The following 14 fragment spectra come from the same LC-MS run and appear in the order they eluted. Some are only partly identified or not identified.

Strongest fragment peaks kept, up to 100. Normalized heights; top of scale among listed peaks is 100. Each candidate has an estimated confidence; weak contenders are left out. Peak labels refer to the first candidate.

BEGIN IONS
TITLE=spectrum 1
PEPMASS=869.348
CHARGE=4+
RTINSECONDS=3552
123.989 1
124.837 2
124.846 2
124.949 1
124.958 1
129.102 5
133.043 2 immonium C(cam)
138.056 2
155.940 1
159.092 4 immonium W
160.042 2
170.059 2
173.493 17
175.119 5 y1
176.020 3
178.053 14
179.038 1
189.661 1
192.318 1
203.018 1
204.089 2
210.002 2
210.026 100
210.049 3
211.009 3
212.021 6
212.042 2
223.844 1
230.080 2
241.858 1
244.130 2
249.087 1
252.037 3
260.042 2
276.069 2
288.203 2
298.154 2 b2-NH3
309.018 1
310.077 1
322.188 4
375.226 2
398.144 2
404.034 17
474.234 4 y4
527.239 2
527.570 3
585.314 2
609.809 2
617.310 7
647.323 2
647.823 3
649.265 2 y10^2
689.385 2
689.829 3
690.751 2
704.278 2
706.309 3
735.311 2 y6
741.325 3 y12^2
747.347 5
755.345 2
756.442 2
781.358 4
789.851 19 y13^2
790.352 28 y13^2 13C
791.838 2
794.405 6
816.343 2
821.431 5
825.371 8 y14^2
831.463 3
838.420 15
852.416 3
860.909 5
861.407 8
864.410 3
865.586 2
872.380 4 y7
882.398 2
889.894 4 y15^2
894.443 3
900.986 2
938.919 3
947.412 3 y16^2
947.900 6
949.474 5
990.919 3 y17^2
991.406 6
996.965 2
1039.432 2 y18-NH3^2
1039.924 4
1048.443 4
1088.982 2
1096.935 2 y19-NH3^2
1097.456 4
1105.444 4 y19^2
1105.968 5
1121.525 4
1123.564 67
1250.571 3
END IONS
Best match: WKC[Carbamidomethyl]DGDNDC[Carbamidomethyl]LDNSDEAPALC[Carbamidomethyl]HQHTC[Carbamidomethyl]PSDR as its M+1 isotope
Reliability: 85%
Other contenders: none of these [15%]
Mods: carbamidomethylation on C3, carbamidomethylation on C9, carbamidomethylation on C20 and carbamidomethylation on C25
Monoisotopic mass: 3472.3561 Da
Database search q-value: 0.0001

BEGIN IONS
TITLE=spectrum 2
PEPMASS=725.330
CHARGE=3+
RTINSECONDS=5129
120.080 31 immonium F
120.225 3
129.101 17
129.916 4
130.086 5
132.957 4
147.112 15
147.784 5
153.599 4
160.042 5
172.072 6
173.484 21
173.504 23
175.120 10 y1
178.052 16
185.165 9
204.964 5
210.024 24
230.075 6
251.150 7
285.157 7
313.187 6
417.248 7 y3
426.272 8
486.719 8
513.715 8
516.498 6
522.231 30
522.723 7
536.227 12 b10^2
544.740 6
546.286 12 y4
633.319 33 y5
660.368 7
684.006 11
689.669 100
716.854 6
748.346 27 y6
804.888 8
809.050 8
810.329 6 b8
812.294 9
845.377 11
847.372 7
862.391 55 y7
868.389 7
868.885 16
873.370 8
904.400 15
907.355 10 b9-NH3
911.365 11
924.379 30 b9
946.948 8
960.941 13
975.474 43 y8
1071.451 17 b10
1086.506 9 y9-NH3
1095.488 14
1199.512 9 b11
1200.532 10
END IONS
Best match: AN[Deamidated]NLHSGDNFQLNDSEIER
Reliability: 60%
Other contenders: ANN[Deamidated]LHSGDNFQLNDSEIER [30%]
The doubt is over which residue is modified.

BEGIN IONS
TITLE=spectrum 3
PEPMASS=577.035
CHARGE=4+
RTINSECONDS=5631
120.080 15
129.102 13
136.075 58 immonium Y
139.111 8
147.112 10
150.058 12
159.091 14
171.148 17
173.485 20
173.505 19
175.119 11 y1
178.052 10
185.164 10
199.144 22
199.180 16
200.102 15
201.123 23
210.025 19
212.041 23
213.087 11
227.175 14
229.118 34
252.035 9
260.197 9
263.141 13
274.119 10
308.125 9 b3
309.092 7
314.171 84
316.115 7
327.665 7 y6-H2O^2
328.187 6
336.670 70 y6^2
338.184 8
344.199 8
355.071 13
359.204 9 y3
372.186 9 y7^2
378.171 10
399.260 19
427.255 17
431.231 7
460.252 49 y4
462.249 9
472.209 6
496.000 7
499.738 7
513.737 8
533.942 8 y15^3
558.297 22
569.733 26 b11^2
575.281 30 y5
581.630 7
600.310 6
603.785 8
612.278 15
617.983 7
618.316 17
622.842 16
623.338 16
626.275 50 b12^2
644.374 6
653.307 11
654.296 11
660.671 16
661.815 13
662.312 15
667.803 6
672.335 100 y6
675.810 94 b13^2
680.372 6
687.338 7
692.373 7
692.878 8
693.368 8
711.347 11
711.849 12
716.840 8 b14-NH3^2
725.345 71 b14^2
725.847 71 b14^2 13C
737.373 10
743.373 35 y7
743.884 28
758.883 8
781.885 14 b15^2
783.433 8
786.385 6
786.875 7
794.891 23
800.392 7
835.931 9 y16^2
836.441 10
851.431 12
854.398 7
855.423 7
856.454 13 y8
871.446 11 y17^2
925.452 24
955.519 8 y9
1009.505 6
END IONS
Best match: SGYQQAASEHGLVVIAPDTSPR + a sodium ion in place of a proton (+21.982 Da) (site open)
Reliability: 90%
Other contenders: none

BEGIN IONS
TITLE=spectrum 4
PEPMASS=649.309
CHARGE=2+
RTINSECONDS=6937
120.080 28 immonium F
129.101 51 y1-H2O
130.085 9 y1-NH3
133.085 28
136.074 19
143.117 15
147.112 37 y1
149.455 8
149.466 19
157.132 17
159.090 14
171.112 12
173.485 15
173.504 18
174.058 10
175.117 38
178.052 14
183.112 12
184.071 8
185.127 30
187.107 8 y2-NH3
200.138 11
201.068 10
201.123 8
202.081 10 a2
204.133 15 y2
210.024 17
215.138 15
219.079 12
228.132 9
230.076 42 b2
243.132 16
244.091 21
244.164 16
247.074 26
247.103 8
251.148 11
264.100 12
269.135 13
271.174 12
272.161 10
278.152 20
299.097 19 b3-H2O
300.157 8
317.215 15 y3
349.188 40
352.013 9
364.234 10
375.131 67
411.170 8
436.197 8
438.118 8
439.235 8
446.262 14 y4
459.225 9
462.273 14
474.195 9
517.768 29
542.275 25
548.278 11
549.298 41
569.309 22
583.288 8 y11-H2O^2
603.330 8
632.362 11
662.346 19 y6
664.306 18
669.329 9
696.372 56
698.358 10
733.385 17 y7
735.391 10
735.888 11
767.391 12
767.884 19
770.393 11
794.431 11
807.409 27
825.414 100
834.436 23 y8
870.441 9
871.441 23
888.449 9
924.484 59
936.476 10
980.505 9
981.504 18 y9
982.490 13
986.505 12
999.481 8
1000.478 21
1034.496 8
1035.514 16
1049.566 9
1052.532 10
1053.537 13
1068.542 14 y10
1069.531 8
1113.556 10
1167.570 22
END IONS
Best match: NDSFTACIELGK
Reliability: 99%
Other contenders: none
Mods: none
Monoisotopic mass: 1296.6020 Da
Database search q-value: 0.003

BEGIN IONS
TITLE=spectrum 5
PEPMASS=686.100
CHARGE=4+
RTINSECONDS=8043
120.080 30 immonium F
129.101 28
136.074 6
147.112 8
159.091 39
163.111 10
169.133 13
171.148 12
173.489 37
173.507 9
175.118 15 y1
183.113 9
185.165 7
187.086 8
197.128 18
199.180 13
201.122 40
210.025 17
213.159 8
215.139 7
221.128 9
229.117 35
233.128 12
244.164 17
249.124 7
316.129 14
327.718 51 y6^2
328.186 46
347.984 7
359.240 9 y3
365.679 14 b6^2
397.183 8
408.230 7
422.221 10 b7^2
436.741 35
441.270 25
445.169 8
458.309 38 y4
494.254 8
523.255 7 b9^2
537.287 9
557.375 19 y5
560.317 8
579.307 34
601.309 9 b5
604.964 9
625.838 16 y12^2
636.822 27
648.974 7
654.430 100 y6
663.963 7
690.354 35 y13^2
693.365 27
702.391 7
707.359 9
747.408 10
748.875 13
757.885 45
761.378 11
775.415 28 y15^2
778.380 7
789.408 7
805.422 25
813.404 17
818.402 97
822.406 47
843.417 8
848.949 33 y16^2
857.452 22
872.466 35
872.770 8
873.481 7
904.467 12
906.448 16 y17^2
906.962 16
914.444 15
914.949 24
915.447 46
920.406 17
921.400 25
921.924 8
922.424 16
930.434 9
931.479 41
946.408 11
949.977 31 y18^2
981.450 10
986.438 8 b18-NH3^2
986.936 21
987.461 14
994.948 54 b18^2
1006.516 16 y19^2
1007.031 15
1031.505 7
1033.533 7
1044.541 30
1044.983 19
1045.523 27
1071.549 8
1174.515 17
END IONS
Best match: KTFSHELSDFGLESTTGEVPVVAIR with a sodium ion in place of a proton (+21.982 Da) (unlocalised)
Reliability: 90%
Other contenders: none

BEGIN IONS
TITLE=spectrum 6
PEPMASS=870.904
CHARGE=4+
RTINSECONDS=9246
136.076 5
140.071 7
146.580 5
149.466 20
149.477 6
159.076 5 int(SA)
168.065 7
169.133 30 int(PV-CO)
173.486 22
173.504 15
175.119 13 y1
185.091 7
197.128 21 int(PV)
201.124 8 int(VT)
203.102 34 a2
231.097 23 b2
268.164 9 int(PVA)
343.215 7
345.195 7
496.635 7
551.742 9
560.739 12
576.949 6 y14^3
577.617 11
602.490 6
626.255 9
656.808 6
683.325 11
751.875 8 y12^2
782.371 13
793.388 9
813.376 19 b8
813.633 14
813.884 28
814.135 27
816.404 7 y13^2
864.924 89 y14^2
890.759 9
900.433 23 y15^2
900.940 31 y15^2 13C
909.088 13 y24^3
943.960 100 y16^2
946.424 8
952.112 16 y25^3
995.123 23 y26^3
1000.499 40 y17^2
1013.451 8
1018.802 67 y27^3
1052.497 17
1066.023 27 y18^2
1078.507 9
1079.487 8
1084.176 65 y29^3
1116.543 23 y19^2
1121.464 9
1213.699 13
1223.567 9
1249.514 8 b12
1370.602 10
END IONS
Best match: TEPVAEEGEDAVTMLSAPEALTEEEQEELRR plus a sodium ion in place of a proton (+21.982 Da), site not determined
Reliability: 90%
Other contenders: none

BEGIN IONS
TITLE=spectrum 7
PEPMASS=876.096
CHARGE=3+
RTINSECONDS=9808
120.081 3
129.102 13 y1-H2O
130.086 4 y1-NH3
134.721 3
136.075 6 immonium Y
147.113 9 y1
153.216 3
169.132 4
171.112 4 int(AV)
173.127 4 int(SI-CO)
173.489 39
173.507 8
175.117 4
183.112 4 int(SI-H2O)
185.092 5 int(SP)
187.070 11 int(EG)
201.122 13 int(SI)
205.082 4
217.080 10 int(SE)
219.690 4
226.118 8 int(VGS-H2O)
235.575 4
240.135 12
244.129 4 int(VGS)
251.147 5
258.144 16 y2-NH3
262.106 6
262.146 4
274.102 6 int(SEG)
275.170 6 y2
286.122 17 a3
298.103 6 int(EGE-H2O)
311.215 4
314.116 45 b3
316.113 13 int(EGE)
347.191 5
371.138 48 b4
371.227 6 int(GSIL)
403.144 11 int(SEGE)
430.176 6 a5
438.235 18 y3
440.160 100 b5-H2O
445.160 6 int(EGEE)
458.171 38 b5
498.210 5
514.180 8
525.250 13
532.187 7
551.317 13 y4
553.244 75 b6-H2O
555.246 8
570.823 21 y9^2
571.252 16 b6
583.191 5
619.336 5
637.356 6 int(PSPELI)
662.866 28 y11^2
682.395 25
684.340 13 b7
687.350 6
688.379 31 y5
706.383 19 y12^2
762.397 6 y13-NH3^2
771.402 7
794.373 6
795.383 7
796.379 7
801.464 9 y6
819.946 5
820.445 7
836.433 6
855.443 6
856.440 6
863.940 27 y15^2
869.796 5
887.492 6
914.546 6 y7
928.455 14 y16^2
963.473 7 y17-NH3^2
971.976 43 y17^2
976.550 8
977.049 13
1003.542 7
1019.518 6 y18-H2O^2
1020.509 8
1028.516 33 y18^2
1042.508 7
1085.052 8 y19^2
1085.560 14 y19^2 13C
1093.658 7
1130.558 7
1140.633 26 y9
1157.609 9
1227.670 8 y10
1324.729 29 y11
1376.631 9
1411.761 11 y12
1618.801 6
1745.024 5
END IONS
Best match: C[Pyro-carbamidomethyl]AVGSILSEGEESPSPELIHLYQK
Reliability: 70%
Other contenders: none of these [30%]

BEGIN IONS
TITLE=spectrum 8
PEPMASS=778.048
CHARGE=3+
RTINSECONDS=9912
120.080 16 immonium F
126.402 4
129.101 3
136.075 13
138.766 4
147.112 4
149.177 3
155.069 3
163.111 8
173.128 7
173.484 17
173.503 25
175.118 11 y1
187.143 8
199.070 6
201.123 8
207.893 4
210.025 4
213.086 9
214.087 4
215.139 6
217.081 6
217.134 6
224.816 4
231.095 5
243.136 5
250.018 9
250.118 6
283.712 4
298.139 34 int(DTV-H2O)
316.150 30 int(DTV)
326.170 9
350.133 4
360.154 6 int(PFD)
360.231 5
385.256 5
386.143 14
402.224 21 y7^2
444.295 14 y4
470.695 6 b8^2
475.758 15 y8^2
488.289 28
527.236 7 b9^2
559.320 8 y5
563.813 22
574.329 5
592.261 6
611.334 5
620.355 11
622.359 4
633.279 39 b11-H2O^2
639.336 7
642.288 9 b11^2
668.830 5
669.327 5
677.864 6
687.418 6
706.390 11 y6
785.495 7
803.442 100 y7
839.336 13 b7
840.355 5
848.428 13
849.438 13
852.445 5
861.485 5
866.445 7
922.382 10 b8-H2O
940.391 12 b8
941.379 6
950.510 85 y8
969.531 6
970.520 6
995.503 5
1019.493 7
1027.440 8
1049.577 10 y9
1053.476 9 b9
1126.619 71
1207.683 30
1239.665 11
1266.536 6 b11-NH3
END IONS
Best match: C[Pyro-carbamidomethyl]HKDDTVTIETVFPFDVAVR
Reliability: 65%
Other contenders: none of these [35%]

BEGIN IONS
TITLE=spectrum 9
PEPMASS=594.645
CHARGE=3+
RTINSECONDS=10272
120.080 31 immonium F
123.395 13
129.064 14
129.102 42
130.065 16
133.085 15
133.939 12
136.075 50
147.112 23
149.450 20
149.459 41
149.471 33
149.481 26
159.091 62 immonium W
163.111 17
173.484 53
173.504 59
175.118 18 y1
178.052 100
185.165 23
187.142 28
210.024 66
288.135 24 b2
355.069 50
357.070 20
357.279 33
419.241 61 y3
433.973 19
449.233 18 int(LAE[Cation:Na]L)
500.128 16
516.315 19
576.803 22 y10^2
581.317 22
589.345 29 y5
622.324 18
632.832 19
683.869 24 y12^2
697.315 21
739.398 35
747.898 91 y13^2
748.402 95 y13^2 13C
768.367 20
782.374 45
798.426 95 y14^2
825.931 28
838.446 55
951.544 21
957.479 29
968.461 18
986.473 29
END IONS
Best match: WTQTLAELDLAVPFR with a sodium ion in place of a proton (+21.982 Da); the site is not settled
Reliability: 90%
Other contenders: none

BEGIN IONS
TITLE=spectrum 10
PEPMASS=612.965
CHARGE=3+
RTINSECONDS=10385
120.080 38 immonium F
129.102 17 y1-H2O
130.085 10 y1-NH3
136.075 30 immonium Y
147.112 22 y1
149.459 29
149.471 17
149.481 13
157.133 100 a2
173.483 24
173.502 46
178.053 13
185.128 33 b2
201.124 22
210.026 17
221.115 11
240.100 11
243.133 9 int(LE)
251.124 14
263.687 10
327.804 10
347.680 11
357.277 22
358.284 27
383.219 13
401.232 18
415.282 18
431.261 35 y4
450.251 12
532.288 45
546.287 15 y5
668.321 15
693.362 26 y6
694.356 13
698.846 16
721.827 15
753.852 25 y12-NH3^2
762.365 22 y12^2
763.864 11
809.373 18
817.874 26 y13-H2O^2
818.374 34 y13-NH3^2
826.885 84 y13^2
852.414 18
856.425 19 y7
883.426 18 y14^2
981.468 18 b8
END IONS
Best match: ALEQFLQEYFDGNLK, carrying a sodium ion in place of a proton (+21.982 Da) at an undetermined site
Reliability: 90%
Other contenders: none

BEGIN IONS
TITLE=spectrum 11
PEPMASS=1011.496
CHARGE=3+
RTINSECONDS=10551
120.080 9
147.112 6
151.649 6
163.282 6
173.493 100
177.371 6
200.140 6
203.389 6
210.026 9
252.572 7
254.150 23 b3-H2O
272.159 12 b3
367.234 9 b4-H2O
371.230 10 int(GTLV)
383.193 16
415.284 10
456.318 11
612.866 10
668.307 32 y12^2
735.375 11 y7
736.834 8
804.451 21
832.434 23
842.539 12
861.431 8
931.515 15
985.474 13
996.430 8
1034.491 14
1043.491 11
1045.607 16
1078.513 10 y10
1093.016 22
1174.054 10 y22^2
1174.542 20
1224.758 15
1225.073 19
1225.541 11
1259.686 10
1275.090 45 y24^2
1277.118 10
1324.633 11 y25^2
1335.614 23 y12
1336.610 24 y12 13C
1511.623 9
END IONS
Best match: LGTLVTTYVDAINSGAVPC[Carbamidomethyl]LDDAMTSVAR with a sodium ion in place of a proton (+21.982 Da); the site is not settled
Reliability: 40%
Other contenders: none of these [60%]

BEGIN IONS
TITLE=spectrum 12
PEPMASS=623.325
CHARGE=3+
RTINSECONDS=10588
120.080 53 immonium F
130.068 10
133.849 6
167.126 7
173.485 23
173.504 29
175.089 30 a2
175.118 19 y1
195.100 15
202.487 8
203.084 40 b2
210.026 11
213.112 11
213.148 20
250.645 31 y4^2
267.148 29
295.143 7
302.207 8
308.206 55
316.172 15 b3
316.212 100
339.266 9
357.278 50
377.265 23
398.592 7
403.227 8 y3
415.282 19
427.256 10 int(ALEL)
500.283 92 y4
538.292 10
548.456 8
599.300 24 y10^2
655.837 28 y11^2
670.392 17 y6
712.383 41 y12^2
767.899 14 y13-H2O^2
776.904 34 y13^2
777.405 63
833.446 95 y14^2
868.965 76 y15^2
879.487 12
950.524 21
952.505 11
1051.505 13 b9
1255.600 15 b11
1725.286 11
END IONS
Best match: MALELLTQEFGIPVER with a sodium ion in place of a proton (+21.982 Da) (unlocalised)
Reliability: 90%
Other contenders: none

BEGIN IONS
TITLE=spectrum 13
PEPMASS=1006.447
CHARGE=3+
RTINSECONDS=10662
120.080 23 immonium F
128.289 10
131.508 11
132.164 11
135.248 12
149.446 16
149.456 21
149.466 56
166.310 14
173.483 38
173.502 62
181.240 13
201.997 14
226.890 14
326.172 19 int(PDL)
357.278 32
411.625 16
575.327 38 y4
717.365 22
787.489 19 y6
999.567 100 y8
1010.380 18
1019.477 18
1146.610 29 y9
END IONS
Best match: NSSDSNQTEGEGPADM[Oxidation]SFFPDLVWTLR as its M+1 isotope
Reliability: 55%
Other contenders: none of these [45%]

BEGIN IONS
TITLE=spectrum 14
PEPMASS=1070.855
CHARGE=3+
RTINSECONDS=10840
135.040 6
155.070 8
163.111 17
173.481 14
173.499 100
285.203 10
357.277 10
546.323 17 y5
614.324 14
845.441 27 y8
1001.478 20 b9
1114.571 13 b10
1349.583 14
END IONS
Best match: ASTLEEEQLLLVVTSTFGNGDC[Carbamidomethyl]PSN[Deamidated]GQTLK as its M+1 isotope
Reliability: 60%
Other contenders: none of these [40%]

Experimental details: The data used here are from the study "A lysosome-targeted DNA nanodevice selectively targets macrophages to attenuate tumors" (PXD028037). The sample was taken from Mus musculus. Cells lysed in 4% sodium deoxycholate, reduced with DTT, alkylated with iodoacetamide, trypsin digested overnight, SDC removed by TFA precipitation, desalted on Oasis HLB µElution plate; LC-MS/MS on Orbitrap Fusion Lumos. The digest was prepared with trypsin. MS2 spectra: HCD, acquired on Orbitrap Fusion Lumos.